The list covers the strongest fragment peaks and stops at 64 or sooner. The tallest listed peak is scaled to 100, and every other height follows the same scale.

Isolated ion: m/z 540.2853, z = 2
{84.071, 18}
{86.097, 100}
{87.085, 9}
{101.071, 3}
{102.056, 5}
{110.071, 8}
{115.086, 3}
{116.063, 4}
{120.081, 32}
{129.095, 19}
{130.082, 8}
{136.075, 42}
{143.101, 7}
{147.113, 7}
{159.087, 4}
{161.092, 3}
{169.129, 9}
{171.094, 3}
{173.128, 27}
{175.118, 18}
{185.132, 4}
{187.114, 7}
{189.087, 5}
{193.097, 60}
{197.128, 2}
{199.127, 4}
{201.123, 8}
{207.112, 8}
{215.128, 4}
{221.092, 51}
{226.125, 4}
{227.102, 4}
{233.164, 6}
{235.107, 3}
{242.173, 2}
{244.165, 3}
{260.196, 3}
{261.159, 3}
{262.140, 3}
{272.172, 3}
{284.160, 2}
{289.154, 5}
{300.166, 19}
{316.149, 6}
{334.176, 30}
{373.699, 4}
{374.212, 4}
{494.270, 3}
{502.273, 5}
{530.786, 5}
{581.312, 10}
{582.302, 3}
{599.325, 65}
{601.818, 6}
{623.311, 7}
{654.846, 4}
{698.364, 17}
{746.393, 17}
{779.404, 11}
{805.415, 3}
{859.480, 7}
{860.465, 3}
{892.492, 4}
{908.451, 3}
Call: GYLFPQGAAR (prob. 0.99)
Molecular formula: C50H74N14O13; Monoisotopic mass: 1078.5560 Da; Error: +0.1 ppm; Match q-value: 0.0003
Ions assigned: y1 (175.118), y4 (374.212), y5 (502.273), y6 (599.325), y6++ (300.166), y7 (746.393), y7++ (373.699), y8 (859.480), b2 (221.092), b3 (334.176), y6-NH3 (582.302), a2 (193.097), int(LF-CO) (233.164), int(LF) (261.159), imm L/I (86.097), imm Q (101.071), imm F (120.081), imm Y (136.075)

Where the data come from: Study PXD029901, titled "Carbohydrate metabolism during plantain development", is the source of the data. The sample was taken from Musa AAB Group. The sample: material: fruit pulp; extract: phenol extraction, ammonium acetate precipitation, tryptic digest. Cleavage enzyme: trypsin. MS/MS acquired on Q Exactive.